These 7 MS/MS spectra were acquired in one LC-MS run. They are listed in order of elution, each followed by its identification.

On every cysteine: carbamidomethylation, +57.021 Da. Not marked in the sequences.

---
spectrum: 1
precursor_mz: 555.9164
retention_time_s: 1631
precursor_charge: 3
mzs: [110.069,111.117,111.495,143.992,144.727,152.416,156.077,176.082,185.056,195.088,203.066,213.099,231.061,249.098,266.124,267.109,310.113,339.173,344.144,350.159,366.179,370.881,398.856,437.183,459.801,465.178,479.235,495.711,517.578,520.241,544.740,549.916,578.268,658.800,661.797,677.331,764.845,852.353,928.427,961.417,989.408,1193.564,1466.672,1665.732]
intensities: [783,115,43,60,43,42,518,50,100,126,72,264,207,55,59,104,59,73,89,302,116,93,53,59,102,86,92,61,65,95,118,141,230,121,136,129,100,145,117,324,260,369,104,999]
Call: DDLEHQGGHVLDHGH
Confidence: 99%
Molecular formula: C69H100N24O25
Fragment ions:
p 1665.732
imm. H 110.069
y1 156.077
y11 1193.564
a9 961.417
y3 350.159
y2 213.099
b9 989.408
y5 578.268
b2 231.061
b8 852.353
p-H2O^3 549.916
y12^2 661.797
y6 677.331
y2-H2O 195.088
b12^2 658.800
b10^2 544.740
y9 928.427
int(LDH) 366.179
int(EH) 267.109
y10-NH3^2 520.241
y13^3 479.235
b3 344.144
y4 465.178
y6^2 339.173
a2 203.066
y14^3 517.578
int(HQ) 266.124
int(DHG) 310.113
int(EH-H2O) 249.098

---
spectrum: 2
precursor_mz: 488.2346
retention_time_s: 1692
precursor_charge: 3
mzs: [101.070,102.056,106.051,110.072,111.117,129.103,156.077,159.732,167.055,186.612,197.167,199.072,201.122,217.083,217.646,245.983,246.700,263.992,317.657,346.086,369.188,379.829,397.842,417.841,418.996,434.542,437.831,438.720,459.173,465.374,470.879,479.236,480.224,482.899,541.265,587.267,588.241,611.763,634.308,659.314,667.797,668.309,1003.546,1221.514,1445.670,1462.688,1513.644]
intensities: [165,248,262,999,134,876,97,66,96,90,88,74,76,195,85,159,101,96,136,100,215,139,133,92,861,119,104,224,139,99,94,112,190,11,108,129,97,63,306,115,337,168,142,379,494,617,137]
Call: KLDDDLEHQGGHV
Confidence: 90%
Molecular formula: C61H95N19O23
Fragment ions:
imm. H 110.072
p 1462.688
y11 1221.514
y12^2 667.797
y6 634.308
imm. E 102.056
y8^2 438.720
y4 369.188
y5-NH3 480.224
imm. Q 101.070
int(LDDD) 459.173
y6^2 317.657
b5 587.267
int(DDD) 346.086

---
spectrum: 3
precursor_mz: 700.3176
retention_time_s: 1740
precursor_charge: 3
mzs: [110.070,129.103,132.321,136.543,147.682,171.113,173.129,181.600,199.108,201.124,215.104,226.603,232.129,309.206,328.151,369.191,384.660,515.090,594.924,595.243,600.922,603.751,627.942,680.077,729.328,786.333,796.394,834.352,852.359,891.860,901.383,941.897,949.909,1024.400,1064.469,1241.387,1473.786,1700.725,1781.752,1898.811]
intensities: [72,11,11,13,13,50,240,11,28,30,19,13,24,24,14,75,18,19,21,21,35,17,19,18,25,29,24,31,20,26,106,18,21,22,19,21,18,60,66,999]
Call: SLPTEDCENEKEQAVHNV
Confidence: 90%
Molecular formula: C85H135N25O35S
Fragment ions:
y16 1898.811
a2 173.129
y15^2 901.383
y3 369.191
imm. H 110.070
y14 1700.725
int(AV) 171.113
b2 201.124
y13^2 786.333
int(PT) 199.108
y2 232.129
y7 796.394
y16^2 949.909
y2-NH3 215.104
int(PTE) 328.151

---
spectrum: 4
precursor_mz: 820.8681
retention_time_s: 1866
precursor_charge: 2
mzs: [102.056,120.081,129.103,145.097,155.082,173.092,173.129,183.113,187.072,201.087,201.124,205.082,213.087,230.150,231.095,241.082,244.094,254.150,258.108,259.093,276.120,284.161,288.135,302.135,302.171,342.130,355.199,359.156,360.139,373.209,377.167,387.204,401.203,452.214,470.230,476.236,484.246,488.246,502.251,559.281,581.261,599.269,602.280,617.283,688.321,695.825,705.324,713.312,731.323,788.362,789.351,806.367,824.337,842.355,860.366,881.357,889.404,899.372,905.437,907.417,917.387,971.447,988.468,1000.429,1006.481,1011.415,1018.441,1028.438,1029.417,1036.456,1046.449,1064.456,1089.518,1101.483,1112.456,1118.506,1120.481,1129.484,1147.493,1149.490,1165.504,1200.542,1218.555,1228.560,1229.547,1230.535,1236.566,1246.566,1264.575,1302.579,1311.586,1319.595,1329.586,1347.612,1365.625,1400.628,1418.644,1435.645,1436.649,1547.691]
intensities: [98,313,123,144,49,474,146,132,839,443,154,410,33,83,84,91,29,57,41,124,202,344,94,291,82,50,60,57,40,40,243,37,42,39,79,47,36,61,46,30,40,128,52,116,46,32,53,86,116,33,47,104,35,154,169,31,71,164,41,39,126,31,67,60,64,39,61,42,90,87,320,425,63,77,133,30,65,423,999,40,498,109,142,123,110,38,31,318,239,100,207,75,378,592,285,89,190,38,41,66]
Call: EETKENEGFTVTAEG
Confidence: 99%
Molecular formula: C68H105N17O30
Fragment ions:
b10-H2O 1147.493
y2-H2O 187.072
b12-H2O 1347.612
b10 1165.504
int(TA) 173.092
int(AE) 201.087
b9 1064.456
y2 205.082
int(TVT-H2O) 284.161
b9-H2O 1046.449
b11-H2O 1246.566
imm. F 120.081
int(TAE) 302.135
b12 1365.625
y4 377.167
b11 1264.575
y3 276.120
b13-H2O 1418.644
b7 860.366
b8-H2O 899.372
int(TV) 201.124
b7-H2O 842.355
int(TV-CO) 173.129
int(TA-CO) 145.097
int(TV-H2O) 183.113
b5-H2O 599.269
b8 917.387
b2 259.093
b5 617.283
b6 731.323
a1 102.056
b2-H2O 241.082
a9 1036.456
b6-H2O 713.312
a2 231.095
int(TK) 230.150
int(TVT) 302.171
b4-H2O 470.230
b14-H2O 1547.691
y4-H2O 359.156
b3-H2O 342.130
int(TA-H2O) 155.082
y5 476.236
int(VTAE) 401.203
b13 1436.649
y3-H2O 258.108
b3 360.139
int(TVTA) 373.209
int(EN) 244.094

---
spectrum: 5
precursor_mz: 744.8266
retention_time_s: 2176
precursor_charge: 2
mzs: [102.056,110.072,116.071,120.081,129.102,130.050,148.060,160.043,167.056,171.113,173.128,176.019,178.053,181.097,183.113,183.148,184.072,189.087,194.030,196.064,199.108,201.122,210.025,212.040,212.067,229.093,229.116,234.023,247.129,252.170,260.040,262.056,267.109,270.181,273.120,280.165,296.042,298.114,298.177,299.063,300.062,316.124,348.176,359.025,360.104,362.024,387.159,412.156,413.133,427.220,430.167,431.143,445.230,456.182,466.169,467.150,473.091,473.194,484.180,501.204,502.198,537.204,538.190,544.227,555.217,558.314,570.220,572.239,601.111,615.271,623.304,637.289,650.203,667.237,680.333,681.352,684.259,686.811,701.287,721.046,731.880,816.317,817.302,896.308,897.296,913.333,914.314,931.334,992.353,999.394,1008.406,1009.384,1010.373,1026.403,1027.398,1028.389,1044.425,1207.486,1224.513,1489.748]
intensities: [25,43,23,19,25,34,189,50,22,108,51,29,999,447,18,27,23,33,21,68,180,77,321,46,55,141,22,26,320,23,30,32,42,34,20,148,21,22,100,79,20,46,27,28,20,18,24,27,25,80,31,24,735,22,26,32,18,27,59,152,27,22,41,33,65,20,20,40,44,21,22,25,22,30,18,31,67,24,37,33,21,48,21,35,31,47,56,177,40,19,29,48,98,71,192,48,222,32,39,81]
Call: NNSNAAEDDLPTVE
Confidence: 99%
Molecular formula: C59H93N17O28
Fragment ions:
y4 445.230
int(PT-H2O) 181.097
y2 247.129
b10 1044.425
b10-NH3 1027.398
y1 148.060
int(PT) 199.108
b9 931.334
b5 501.204
int(PTV-H2O) 280.165
b2 229.093
int(PT-CO) 171.113
int(PTV) 298.177
y4-H2O 427.220
int(TV) 201.122
b10-H2O 1026.403
b7-NH3 684.259
b6-NH3 555.217
b5-NH3 484.180
b9-NH3 914.314
b2-NH3 212.067
int(TV-CO) 173.128
b8 816.317
b9-H2O 913.333
b3 316.124
b6 572.239
b12-H2O 1224.513
b7 701.287
y1-H2O 130.050
b4 430.167
y3 348.176
b4-H2O 412.156
imm. E 102.056
int(NSNA) 387.159
int(AEDD) 431.143
b3-H2O 298.114
y2-H2O 229.116
int(EDD) 360.104
y5 558.314
int(SNA) 273.120
int(TV-H2O) 183.113

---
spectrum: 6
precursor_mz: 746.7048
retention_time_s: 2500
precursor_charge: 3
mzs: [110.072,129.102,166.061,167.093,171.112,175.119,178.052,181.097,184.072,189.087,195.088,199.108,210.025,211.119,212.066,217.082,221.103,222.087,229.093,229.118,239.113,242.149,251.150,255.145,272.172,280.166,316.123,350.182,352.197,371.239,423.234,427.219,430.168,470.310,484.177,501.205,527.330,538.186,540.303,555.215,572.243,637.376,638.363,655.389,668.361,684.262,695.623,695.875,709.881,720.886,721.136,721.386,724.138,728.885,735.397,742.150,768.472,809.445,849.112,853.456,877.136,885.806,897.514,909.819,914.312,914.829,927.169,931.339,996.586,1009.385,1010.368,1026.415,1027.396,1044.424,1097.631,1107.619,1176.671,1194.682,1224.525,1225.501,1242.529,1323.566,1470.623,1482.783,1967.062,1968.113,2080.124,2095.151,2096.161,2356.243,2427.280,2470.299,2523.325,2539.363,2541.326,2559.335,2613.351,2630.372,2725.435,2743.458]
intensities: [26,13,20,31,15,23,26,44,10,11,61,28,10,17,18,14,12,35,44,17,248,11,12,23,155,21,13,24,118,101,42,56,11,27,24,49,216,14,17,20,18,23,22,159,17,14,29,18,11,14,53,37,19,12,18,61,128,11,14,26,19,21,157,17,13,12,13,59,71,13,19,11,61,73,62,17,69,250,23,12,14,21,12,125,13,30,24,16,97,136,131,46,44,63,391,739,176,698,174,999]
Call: NNSNAAEDDLPTVELQGVVPR
Confidence: 99%
Molecular formula: C93H152N28O36
Fragment ions:
y11 1194.682
y5 527.330
y6 655.389
y8 897.514
y2 272.172
y7 768.472
y3 371.239
b10 1044.424
y9 996.586
y11-H2O 1176.671
y10 1097.631
b10-NH3 1027.396
b9 931.339
int(DLPT) 427.219
b5 501.205
b2 229.093
y4 470.310
b5-NH3 484.177
y1 175.119
y2-NH3 255.145
y6-NH3 638.363
b6-NH3 555.215
b6 572.243
b2-NH3 212.066
int(PTVELQ) 668.361
int(PTVEL) 540.303
b12 1242.529
b7-NH3 684.262
b3 316.123
b9-NH3 914.312
b12-NH3 1225.501
b14 1470.623
b10-H2O 1026.415
b4 430.168

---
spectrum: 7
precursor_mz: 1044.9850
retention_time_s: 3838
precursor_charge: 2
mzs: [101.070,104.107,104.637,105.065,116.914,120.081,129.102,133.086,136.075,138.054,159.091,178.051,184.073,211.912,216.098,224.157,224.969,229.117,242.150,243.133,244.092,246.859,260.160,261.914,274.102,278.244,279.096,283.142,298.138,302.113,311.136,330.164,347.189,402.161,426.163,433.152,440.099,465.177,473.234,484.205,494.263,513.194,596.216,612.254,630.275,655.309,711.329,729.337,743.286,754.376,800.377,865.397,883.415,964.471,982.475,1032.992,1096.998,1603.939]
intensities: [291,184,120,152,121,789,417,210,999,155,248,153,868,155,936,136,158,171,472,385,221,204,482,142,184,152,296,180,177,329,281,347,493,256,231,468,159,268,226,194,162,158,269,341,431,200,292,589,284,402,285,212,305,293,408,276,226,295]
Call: EVSADQVATVMWDYFSQL
Confidence: 90%
Molecular formula: C94H137N21O31S
Fragment ions:
imm. Y 136.075
imm. F 120.081
b7 729.337
y3 347.189
y2 260.160
y2-H2O 242.150
int(MWD) 433.152
b6 630.275
b10-H2O 982.475
y2-NH3 243.133
y3-NH3 330.164
b6-H2O 612.254
b9-H2O 883.415
b7-H2O 711.329
imm. Q 101.070
b8 800.377
int(MWDY) 596.216
int(WDY) 465.177
int(SADQ) 402.161
imm. W 159.091
int(DYF) 426.163
b5-H2O 484.205
int(SAD) 274.102
b3-H2O 298.138
b2 229.117
y4 494.263
int(DYFS) 513.194

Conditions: Sample organism: Homo sapiens. These are peptides measured without any protease digest. Mass spectrometer used: Q Exactive.